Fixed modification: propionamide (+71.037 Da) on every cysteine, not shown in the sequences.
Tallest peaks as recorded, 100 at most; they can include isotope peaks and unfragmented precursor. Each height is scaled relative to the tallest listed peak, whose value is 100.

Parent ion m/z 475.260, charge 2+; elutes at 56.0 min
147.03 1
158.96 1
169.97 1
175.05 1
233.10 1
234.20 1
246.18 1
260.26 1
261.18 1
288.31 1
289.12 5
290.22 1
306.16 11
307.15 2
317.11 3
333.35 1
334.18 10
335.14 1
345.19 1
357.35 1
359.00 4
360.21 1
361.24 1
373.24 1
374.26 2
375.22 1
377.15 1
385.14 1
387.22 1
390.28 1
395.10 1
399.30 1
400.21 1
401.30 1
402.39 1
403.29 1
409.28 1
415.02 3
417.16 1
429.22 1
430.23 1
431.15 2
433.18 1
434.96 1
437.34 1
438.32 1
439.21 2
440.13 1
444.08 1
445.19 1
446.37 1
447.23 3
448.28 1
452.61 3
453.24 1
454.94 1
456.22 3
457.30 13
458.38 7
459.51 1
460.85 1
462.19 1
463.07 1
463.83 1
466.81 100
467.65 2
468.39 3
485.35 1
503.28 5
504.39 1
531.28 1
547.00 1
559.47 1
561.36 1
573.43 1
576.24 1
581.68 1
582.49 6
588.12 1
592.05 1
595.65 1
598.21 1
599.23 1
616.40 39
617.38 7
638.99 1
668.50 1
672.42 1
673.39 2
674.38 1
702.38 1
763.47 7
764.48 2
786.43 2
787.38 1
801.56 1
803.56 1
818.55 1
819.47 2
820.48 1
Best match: WFLENIK
Confidence in the match: 99%
Could also be: n/a
Mods: none; Formula: C47H68N10O11; Share of listed intensity explained: 30%; Bond coverage: 4 of 6; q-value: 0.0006; Residues the ladder does not order: N5-K7
Annotation: y(3) (374.26), y(4) (503.28), y(5) (616.40), y(6) (763.47), b(2) (334.18), b(3) (447.23), b(2)-NH3 (317.11), b(6)-NH3 (786.43), a(2) (306.16), y(3) isotope (375.22), b(3) isotope (448.28), y(4) isotope (504.39), y(5) isotope (617.38), y(6) isotope (764.48), b(6)-NH3 isotope (787.38)

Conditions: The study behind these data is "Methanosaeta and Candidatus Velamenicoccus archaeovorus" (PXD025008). Sample conditions: run type: fraction series; organism: Methanosaeta and Candidatus Velamenicoccus archaeovorus (enrichment culture); material: cells; medium: methanogenic medium with limonene as carbon source; extract: 10 000 S pellet (10kS cells); fraction: gel slice 02. Protease: trypsin. Acquisition details: instrument LTQ Orbitrap Velos, fragmentation CID. Expect fragment mass errors of up to 0.5 m/z.